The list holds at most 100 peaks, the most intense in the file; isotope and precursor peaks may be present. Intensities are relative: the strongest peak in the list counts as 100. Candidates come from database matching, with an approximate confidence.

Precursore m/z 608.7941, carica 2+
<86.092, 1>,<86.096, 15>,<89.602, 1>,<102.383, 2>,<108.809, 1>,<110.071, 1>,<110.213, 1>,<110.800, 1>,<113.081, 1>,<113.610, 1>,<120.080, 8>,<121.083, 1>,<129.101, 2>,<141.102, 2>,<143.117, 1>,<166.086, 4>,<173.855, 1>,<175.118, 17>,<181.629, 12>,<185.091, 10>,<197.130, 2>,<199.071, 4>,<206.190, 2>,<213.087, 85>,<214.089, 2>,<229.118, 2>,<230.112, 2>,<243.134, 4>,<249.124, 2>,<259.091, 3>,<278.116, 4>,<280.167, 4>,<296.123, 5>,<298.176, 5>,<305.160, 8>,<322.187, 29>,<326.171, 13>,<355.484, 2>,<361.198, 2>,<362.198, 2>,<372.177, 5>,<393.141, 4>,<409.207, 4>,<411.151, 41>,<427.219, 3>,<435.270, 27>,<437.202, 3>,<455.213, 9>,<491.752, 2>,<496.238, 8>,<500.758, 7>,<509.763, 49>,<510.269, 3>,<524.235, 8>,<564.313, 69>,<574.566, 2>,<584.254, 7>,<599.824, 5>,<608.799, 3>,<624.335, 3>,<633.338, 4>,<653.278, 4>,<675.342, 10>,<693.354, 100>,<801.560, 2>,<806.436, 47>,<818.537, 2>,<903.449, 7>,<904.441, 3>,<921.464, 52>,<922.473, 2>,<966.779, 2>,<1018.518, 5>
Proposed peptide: [Gln->pyro-Glu]-QSPDLEEIFR
Confidence: confident, 99%
Chemical formula: C54H81N13O19
Calculated monoisotopic mass: 1215.5772 Da
Mass error: -2.9 ppm
Share of listed intensity explained: 88%
Residues the ladder does not order: Q1-S2
Matched peaks: 175.12: y1 +R, 322.19: y2 +F, 435.27: y3 +I, 564.31: y4 +E, 693.35: y5 +E, 806.44: y6 +L, 921.46: y7 +D, 1018.52: y8 +P, 509.76: y8(2+), 199.07: b2 +[Gln->pyro-Glu]-QS, 296.12: b3 +P, 411.15: b4 +D, 524.24: b5 +L, 653.28: b6 +E, 305.16: y2-17, 675.34: y5-18, 903.45: y7-18, 500.76: y8-18(2+), 278.12: b3-18, 393.14: b4-18, 496.24: a5, 608.80: precursor(2+), 185.09: SP internal, 213.09: PD internal, 229.12: DL internal, 243.13: LE internal, 259.09: EE internal, 326.17: PDL internal, 372.18: LEE internal, 455.21: PDLE internal, 584.25: PDLEE internal, 86.10: imm L/I, 120.08: imm F, 121.08: imm F iso1, 214.09: PD internal iso1, 510.27: y8(2+) iso1, 922.47: y7 iso1

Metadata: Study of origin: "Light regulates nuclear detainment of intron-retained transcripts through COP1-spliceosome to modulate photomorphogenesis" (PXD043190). Sample: Arabidopsis thaliana. Experimental condition: genotype: DCS2 overexpression (YFP tag); treatment: immunoprecipitation bait DCS2 (YFP tag). Digestion enzyme: trypsin. Spectra were recorded on Orbitrap Fusion using HCD fragmentation.